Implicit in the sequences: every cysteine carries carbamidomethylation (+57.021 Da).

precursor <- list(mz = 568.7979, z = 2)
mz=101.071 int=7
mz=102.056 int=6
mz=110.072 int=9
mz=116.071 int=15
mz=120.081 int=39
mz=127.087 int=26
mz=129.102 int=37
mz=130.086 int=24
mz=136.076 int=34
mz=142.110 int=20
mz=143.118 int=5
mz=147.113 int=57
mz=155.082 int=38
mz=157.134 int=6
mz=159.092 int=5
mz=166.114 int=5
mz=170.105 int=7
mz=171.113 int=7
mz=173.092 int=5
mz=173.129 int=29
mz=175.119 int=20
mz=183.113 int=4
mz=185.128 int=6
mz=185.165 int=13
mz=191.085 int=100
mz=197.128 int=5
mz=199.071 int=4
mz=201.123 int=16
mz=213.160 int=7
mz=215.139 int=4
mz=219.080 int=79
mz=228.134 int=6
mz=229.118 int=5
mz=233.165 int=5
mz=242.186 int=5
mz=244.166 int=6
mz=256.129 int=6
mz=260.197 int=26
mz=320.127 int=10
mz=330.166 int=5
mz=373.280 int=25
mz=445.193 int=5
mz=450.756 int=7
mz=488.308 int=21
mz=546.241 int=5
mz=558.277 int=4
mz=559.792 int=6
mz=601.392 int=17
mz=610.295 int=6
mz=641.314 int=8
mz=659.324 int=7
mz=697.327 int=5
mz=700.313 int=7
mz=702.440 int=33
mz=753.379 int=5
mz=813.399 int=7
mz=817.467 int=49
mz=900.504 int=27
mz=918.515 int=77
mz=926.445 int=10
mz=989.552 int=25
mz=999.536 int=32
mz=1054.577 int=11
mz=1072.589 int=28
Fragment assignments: 129.102 y1-H2O, 130.086 y1-NH3, 147.113 y1, 155.082 b2-CH4SO, 173.092 int AT, 191.085 a2, 197.128 int TL-H2O, 201.123 int LD-CO, 215.139 int TL, 219.080 b2, 229.118 int LD, 242.186 y2-H2O, 256.129 b3-CH4SO, 260.197 y2, 320.127 b3, 330.166 int DTL, 373.280 y3, 445.193 int DTLD, 450.756 y8-H2O++, 488.308 y4, 559.792 precursor-H2O++, 601.392 y5, 700.313 b7-CH4SO, 702.440 y6, 813.399 b8-CH4SO, 817.467 y7, 900.504 y8-H2O, 918.515 y8, 989.552 y9
Sequence: M[+15.9949]ATDTLDLLK
Assignment confidence: 99%
Formula: C48H85N11O18S | Calculated monoisotopic mass: 1135.5795 Da | Mass error: +1.6 ppm | Share of listed intensity explained: 64% | Backbone bonds with an ion: 9 of 9

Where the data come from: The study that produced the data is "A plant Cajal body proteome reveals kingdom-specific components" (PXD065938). The sample was sourced from Nicotiana benthamiana. Experimental condition: material: leaf; extract: streptavidin-enriched biotinylated proteins; treatment: biotin labelling; method: Q Exactive HF, top7; pooled peak list. The enzyme used for digestion was trypsin. The software merged each recognised isotope cluster into one peak at charge 1.